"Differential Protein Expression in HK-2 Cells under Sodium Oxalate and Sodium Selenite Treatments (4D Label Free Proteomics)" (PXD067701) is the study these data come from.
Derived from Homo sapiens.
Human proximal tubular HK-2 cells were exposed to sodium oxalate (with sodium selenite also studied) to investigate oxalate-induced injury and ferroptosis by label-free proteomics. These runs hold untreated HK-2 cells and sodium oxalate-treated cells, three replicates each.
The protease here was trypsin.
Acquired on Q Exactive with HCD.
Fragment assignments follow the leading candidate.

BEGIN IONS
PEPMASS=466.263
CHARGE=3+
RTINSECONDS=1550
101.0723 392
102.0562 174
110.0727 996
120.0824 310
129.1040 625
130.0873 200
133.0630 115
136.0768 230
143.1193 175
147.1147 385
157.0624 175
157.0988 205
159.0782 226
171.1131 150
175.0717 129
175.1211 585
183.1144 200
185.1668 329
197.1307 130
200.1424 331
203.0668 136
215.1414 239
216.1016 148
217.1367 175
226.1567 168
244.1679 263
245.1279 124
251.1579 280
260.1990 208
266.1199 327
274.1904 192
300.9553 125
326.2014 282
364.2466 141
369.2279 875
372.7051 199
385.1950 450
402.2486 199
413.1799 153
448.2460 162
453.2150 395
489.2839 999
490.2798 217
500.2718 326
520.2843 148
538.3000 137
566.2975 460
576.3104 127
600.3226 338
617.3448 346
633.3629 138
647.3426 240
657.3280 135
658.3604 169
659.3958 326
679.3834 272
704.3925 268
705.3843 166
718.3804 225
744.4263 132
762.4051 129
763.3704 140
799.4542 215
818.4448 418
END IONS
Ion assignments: y4+ at 489.2839 | immonium H at 110.0727 | y1+ at 175.1211 | b5+ at 566.2975 | b4+ at 453.2150 | immonium Q at 101.0723 | y5+ at 617.3448 | y5-NH3+ at 600.3226 | b6+ at 679.3834 | y6+ at 718.3804 | y3+ at 402.2486 | y2+ at 274.1904 | a5+ at 538.3000 | b2+ at 203.0668 | a2+ at 175.0717
Likeliest peptide: SDLHLLTQSQVR
Match confidence: 0.99
PTMs: none; Monoisotopic mass: 1395.7470 Da; Explained intensity: 33%; Backbone bonds with an ion: 9 of 11; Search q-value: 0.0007; From protein: Neural cell adhesion molecule L1 (L1CAM, P32004); Position in protein: 621-632; Species: Homo sapiens; Precursor neutral mass: 1395.767 Da; Order not shown by the fragments: S1-D2, L3-H4